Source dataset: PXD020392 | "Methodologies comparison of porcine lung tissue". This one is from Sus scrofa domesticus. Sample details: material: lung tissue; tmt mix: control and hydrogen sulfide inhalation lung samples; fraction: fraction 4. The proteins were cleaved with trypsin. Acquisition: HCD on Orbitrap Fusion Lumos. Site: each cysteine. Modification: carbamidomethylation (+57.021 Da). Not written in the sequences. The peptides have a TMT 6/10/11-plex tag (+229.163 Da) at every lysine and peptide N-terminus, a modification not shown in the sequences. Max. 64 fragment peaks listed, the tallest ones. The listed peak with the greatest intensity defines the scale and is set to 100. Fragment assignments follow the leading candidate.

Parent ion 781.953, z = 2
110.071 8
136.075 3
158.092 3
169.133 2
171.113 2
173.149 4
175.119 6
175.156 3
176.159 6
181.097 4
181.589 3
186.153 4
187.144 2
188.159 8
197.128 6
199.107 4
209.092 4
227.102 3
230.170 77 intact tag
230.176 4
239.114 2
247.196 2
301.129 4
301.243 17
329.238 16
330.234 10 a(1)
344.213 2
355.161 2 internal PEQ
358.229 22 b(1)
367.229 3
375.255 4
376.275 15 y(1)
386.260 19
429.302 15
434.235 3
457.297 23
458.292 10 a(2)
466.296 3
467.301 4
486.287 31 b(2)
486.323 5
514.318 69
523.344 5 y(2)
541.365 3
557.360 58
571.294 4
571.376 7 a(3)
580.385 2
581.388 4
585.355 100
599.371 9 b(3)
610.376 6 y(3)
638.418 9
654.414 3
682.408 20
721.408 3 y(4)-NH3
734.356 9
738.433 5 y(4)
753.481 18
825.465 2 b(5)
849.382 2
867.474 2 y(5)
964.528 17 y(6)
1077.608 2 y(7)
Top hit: QQLPEQSFK (confidence 0.99)
Modifications: only the fixed ones; Elemental formula: C65[13C]8H117N15[15N]2O20; Calculated monoisotopic mass: 1561.8870 Da; Matched intensity: 31%; Bond coverage: 8 of 8; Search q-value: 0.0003; Neutral mass: 1561.891 Da